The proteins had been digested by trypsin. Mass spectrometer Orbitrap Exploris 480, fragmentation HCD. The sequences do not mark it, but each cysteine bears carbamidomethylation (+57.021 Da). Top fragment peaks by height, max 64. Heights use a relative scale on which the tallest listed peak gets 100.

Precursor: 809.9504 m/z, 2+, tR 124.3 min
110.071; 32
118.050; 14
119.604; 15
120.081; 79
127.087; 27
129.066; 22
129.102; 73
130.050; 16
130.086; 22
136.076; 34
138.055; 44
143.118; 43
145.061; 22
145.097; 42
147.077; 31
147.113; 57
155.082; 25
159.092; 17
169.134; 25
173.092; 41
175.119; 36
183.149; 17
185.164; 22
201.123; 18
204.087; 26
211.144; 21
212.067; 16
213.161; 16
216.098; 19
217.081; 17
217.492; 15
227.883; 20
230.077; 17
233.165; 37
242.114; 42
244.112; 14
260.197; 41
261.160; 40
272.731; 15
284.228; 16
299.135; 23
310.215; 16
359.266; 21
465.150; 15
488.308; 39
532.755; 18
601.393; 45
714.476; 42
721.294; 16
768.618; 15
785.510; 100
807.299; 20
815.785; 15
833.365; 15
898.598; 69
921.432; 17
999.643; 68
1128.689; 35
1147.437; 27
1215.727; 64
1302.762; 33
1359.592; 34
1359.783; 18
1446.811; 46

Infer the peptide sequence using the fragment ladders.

Charge 2+ and m/z 809.9504 put the neutral mass of the precursor at 1617.886 Da.

y ions in order from the C-terminus, measured from water plus a proton (19.018):
y1 147.113: +128.095 = K
y2 260.197: +113.084 = L/I
y3 359.266: +99.069 = V
y4 488.308: +129.042 = E
y5 601.393: +113.085 = L/I
y6 714.476: +113.083 = L/I
y7 785.510: +71.034 = A
y8 898.598: +113.088 = L/I
y9 999.643: +101.045 = T
y10 1128.689: +129.046 = E
y11 1215.727: +87.038 = S
y12 1302.762: +87.035 = S
y13 1359.783: +57.021 = G
y14 1446.811: +87.028 = S
From: last y ion; to: whole peptide (MH+); difference: 172.08 = a mass that would fit A + T

In the b series, reading runs from the N-terminus and begins at a proton (1.007):
b2 173.092: +172.085 = a mass that would fit A + T
b? 721.294: +548.202 = an open gap

Result: <gap 172.085>SGSSETLALLEVLK, incomplete where a mass is shown. L is written for L/I.

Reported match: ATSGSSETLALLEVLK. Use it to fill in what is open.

172.085 Da is AT, whose residues add up to 172.085.
Total: 1617.883 Da calculated, 1617.886 Da from the precursor.

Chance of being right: 0.99
Annotated peaks:
y7	785.51
y1-H2O	129.10
y8	898.60
y9	999.64
y11	1215.73
y1	147.11
y14	1446.81
y5	601.39
a2	145.10
b3-H2O	242.11
y6	714.48
b2	173.09
y2	260.20
y4	488.31
y10	1128.69
y12	1302.76
b2-H2O	155.08
b4-H2O	299.14
y1-NH3	130.09
internal-VL-CO	185.16
internal-SG	145.06
y3	359.27
y13	1359.78
internal-SE	217.08
internal-VL	213.16
b8	721.29